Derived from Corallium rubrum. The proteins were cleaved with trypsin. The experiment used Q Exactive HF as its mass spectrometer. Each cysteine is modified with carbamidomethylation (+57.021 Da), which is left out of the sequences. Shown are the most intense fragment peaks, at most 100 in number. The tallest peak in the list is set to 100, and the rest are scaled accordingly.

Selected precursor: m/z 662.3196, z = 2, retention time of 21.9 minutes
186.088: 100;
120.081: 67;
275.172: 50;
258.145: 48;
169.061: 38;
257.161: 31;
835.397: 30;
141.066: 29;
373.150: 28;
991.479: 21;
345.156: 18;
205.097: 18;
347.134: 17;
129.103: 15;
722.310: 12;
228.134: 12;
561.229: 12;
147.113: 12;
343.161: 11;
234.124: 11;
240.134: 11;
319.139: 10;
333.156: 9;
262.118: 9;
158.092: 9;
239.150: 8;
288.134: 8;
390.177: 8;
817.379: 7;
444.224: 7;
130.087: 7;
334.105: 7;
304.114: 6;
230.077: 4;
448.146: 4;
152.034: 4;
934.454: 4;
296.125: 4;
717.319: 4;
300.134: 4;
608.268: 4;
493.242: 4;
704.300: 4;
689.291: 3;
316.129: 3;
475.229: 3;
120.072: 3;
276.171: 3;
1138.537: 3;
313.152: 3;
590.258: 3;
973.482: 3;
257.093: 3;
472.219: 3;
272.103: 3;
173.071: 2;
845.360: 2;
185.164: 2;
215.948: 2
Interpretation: ANFGVLNDW[Dioxidation]QK
Estimated confidence: probable
Also possible: none close
PTMs: dioxidation on W9 | Molecular formula: C59H86N16O19 | Theoretical neutral mass: 1322.6255 Da | Explained intensity: 83% | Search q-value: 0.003 | Observed mass: 1322.625 Da | Order not shown by the fragments: A1-N2
Assigned peaks: 147.113 (y1), 275.172 (y2), 493.242 (y3), 608.268 (y4), 722.310 (y5), 835.397 (y6), 934.454 (y7), 991.479 (y8), 186.088 (b2), 333.156 (b3), 390.177 (b4), 129.103 (y1-H2O), 130.087 (y1-NH3), 257.161 (y2-H2O), 258.145 (y2-NH3), 475.229 (y3-H2O), 590.258 (y4-H2O), 704.300 (y5-H2O), 817.379 (y6-H2O), 973.482 (y8-H2O), 169.061 (b2-NH3), 316.129 (b3-NH3), 373.150 (b4-NH3), 472.219 (b5-NH3), 158.092 (a2), 205.097 (FG internal), 228.134 (LN internal), 230.077 (ND internal), 234.124 (NF-CO internal), 262.118 (NF internal), 319.139 (NFG internal), 334.105 (DW[Dioxidation] internal), 343.161 (LND internal), 347.134 (W[Dioxidation]Q internal), 448.146 (NDW[Dioxidation] internal), 561.229 (LNDW[Dioxidation] internal), 120.081 (imm(F))